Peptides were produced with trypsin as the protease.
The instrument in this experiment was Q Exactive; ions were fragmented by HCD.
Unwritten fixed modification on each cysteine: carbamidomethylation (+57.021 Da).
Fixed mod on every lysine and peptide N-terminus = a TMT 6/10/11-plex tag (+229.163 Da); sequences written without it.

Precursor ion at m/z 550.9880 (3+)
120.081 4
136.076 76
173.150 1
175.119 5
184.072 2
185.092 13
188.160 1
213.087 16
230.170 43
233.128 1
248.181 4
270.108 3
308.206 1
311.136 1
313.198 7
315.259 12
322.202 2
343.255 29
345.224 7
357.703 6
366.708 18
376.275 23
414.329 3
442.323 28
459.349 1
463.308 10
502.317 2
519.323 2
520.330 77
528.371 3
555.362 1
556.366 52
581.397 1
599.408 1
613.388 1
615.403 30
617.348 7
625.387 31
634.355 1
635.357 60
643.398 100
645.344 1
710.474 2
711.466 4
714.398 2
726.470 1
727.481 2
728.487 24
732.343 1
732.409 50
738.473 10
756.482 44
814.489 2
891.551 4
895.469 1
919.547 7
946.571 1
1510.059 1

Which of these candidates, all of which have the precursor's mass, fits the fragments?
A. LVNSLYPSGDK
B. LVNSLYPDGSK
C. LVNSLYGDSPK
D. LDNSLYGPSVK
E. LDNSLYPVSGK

B = LVNSLYPDGSK. Count of matched b and y ions: 11 for A, 13 for B, 10 for C, 2 for D and 3 for E.

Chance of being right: 0.99
Peak assignments: [(136.076, "imm. Y"), (185.092, "int(PD-CO)"), (213.087, "int(PD)"), (230.170, "whole tag"), (270.108, "int(PDG)"), (315.259, "a1"), (343.255, "b1"), (357.703, "y5-H2O^2+"), (366.708, "y5^2+"), (376.275, "y1"), (414.329, "a2"), (442.323, "b2"), (463.308, "y2"), (502.317, "y3-H2O"), (520.330, "y3"), (528.371, "a3"), (556.366, "b3"), (615.403, "a4"), (617.348, "y4-H2O"), (625.387, "b4-H2O"), (635.357, "y4"), (643.398, "b4"), (714.398, "y5-H2O"), (728.487, "a5"), (732.409, "y5"), (738.473, "b5-H2O"), (756.482, "b5"), (891.551, "a6"), (895.469, "y6"), (919.547, "b6")]